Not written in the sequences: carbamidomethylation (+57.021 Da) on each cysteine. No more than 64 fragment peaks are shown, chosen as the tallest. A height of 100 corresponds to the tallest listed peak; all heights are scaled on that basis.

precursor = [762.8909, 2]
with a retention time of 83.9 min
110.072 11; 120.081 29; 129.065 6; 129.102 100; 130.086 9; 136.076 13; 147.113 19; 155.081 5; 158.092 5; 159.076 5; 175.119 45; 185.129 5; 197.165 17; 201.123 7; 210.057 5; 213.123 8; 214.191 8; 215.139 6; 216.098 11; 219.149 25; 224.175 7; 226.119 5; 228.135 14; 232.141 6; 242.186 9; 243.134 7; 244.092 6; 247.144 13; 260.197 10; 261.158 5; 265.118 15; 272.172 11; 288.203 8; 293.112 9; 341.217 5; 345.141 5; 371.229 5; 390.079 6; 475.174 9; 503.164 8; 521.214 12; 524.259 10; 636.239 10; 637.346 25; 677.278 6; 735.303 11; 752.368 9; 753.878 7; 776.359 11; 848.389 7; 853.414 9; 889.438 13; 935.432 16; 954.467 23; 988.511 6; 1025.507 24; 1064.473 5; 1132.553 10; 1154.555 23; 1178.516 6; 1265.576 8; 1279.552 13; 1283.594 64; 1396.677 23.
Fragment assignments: 136.076: Y immonium | 158.092: y1-NH3 | 175.119: y1 | 214.191: a2 | 224.175: b2-H2O | 242.186: b2 | 371.229: b3 | 524.259: y3 | 637.346: y4 | 752.368: y5 | 753.878: prec-H2O²⁺ | 853.414: y6 | 954.467: y7 | 1025.507: y8 | 1154.555: y9 | 1265.576: y10-H2O | 1283.594: y10 | 1396.677: y11
Candidate sequences: {"KIEEATTDIYWR": "99%"}
Modified residues: none
Theoretical neutral mass: 1523.7620 Da
Explained intensity: 37%
Backbone bonds with an ion: 10 of 11
Measured neutral mass: 1523.767 Da

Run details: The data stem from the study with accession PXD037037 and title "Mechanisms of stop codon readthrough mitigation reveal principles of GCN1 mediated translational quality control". The study's record names Caenorhabditis elegans and Homo sapiens. Enzymatic digestion was performed using trypsin. The instrument in this experiment was Q Exactive HF; ions were fragmented by HCD.